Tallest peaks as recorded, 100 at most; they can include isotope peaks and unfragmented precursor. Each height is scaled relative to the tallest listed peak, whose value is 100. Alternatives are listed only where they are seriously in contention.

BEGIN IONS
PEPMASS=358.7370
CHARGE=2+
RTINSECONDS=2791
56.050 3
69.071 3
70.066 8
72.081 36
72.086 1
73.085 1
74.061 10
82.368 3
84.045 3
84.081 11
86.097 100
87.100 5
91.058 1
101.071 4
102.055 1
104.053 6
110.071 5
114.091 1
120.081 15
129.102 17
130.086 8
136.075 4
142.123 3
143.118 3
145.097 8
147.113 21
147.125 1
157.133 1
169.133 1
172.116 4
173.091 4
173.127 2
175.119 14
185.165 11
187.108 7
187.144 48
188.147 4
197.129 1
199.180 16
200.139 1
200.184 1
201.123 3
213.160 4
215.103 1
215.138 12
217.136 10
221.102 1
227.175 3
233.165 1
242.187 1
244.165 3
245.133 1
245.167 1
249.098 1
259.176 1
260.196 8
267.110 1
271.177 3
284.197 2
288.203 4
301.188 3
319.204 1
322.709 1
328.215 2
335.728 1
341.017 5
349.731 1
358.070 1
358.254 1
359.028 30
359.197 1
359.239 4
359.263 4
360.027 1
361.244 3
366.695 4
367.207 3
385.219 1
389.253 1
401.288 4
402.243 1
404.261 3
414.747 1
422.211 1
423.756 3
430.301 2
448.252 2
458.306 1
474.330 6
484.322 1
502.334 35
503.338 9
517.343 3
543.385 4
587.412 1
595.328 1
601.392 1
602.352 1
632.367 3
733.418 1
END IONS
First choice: AKSLGLK
Match probability: 0.40
Lower-ranked matches: KAVASIK [0.20]; something else [0.40]
More than one peptide fits the precursor and some of the fragments.
Explained peaks (best match): y1 147.113 | y2 260.196 | y4 430.301 | b2 200.139 | y1-H2O 129.102 | y1-NH3 130.086 | y2-H2O 242.187 | a3 259.176 | parent-H2O^2 349.731 | internal-LGL 284.197 | Imm-K-NH3 84.081 | Imm-L/I 86.097 | Imm-L/I iso1 87.100

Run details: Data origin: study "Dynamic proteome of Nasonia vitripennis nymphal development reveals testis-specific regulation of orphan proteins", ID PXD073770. The sample analysed here came from Nasonia vitripennis. The peptides result from digestion with trypsin. Instrument | Q Exactive HF.